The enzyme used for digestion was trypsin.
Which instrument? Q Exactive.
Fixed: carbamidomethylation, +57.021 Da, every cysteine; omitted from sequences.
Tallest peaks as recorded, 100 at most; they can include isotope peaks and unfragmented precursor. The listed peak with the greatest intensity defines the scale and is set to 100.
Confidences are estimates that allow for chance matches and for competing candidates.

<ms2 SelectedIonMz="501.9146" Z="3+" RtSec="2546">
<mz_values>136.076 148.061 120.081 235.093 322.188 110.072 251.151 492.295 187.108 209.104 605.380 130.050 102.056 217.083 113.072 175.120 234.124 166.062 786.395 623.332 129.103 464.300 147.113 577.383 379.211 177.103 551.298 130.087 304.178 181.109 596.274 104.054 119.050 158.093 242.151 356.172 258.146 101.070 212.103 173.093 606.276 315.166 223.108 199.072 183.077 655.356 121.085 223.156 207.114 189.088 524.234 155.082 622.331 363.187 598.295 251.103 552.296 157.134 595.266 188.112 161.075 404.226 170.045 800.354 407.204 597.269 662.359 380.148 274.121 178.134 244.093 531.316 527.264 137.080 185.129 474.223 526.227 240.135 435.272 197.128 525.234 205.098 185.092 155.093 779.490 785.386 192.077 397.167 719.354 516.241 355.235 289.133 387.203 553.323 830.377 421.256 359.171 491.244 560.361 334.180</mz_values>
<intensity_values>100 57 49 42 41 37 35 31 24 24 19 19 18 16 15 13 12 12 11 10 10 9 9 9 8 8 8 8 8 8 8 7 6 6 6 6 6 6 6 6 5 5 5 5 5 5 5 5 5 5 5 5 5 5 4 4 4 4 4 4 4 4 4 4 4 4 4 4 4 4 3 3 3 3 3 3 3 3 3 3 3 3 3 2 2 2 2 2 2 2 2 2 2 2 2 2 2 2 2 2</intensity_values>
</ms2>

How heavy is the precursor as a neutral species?
1502.722 Da. Working: subtract the proton mass 1.00728 from the m/z, then multiply by 3.

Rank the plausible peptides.
GMAHFLQIDQSEK (high)

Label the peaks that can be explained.
120.081: F immonium, 110.072: H immonium, 102.056: E immonium, 129.103: y1-18, 147.113: y1, 130.087: y1-17, 104.054: M immonium, 258.146: y2-18, 101.070: Q immonium, 173.093: y3-18(2+), 606.276: y5, 121.085: F immonium isotope, 363.187: y3, 161.075: a2, 474.223: y4-17, 526.227: b5-18, 785.386: b7, 397.167: b4, 719.354: y6, 830.377: y7-17, 491.244: y4
Another precursor seems to contribute: IHAIGLYSE (2+), giving 148.061: y1, 235.093: y2, 251.151: b2, 322.188: b3, 435.272: b4, 492.295: b5, 605.380: b6